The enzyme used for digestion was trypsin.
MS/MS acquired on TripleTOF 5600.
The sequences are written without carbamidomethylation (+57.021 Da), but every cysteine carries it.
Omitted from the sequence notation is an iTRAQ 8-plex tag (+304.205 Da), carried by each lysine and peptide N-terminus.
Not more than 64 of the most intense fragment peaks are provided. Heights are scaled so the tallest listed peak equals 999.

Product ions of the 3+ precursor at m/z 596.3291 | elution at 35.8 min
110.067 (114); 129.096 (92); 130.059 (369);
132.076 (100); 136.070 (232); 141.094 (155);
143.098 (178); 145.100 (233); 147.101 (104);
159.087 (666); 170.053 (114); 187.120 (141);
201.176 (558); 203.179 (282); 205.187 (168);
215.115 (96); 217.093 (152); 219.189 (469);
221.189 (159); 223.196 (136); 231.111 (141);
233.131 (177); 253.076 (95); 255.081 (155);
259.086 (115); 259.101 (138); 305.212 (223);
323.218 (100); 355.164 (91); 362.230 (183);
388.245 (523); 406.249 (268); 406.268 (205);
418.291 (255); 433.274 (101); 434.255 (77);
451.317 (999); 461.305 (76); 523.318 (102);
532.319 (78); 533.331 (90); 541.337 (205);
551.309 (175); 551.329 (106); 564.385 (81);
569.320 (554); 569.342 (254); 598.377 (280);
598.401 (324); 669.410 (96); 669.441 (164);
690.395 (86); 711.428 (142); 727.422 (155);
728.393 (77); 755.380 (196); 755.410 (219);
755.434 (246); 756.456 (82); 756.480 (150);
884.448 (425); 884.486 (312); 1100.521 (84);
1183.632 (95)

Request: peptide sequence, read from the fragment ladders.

The precursor sits at m/z 596.3291 with charge 3+, so the neutral mass is 1785.965 Da.

y ladder from the C-terminus, baseline water + proton = 19.018:
y1 451.317: +432.299 = K(+304.21)
y2 598.377: +147.060 = F
y4 756.456: +158.079 = a gap consistent with A + S, or G + T
Step from the last y ion to MH+: 1030.52 = a gap, left open

b series, read from the N-terminus, starting from a proton (1.007):
b1 406.268: +405.261 = T with the terminal +304.21
b2 569.320: +163.052 = Y
b3 755.410: +186.090 = W
b4 884.448: +129.038 = E

b 884.448 plus y 756.456 differs from the neutral mass plus two protons by 147.08 = F

The steps fix TYWEF(158.079 Da)FK, where a mass stands for residues that they leave open.

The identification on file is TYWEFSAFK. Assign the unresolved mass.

158.079 = SA (calculated 158.069)
The peptide's calculated mass is 1785.955 Da.

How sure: 99%
Labelled peaks: cleaved tag 305.212 | b1 406.268 | y1 451.317 | a2 541.337 | b2-H2O 551.309 | b2 569.320 | y2 598.377 | a3 727.422 | b3 755.410 | y4 756.456 | b4 884.448 | b6-H2O 1100.521